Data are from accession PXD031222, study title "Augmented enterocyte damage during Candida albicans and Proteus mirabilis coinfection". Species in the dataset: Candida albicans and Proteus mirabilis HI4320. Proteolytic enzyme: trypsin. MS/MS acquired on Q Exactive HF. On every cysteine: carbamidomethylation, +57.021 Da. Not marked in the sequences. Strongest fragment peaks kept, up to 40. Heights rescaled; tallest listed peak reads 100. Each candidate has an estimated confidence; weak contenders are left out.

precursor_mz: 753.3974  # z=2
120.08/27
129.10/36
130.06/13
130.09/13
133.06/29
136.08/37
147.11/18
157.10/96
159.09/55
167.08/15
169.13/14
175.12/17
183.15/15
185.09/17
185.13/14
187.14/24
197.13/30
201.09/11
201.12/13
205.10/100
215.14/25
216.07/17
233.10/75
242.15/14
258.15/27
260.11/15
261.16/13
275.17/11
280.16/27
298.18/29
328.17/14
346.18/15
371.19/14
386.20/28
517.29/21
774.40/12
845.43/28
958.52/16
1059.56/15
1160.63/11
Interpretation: TMLTTIAEQLEQK 99%
Molecular formula: C64H112N16O23S | Theoretical neutral mass: 1504.7807 Da | Protein's organism: Proteus mirabilis | Precursor neutral mass: 1504.780 Da | Residues the ladder does not order: T1-M2, E8-Q9, L10-E11
Ions assigned:
- y1-H2O, 129.10
- y1-NH3, 130.09
- y1, 147.11
- a2, 205.10
- b2, 233.10
- y2-NH3, 258.15
- y2, 275.17
- b3-H2O, 328.17
- b3, 346.18
- internal-EQL, 371.19
- y3-H2O, 386.20
- y4, 517.29
- y6, 774.40
- y7, 845.43
- y8, 958.52
- y9, 1059.56
- y10, 1160.63